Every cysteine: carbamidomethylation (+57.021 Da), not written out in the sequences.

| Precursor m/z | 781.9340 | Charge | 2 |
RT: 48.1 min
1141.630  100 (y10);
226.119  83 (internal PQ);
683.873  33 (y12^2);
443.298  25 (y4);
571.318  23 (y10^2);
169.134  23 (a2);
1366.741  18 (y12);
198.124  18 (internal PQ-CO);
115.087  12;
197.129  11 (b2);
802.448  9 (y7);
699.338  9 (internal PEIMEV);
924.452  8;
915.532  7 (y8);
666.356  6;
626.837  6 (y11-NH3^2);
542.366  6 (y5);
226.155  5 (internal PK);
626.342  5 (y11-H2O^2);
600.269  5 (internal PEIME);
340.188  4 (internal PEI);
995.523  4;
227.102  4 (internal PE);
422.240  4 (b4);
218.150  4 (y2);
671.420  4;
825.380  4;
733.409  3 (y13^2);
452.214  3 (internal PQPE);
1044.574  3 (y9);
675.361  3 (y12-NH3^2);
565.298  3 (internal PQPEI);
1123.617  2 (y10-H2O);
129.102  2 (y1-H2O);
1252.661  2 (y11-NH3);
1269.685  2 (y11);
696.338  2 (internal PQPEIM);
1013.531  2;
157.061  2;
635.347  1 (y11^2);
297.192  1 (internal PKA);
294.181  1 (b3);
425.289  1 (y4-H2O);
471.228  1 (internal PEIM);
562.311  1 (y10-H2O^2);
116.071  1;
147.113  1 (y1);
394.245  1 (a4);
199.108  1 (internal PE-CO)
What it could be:
  PVPQPEIMEVPKAK: 99%
Modified residues: none
Chemical formula: C71H119N17O20S
Calculated mass: 1561.8538 Da
Precursor error: -0.2 ppm
Explained intensity: 91%
Bond coverage: 11 of 13
Protein: Beta-casein (CSN2, P05814)
Protein positions: 92-105
Organism: Homo sapiens
Neutral mass: 1561.853 Da

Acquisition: The biological material was derived from Homo sapiens. Experimental condition: material: breast milk. For these spectra the fragmentation method was HCD.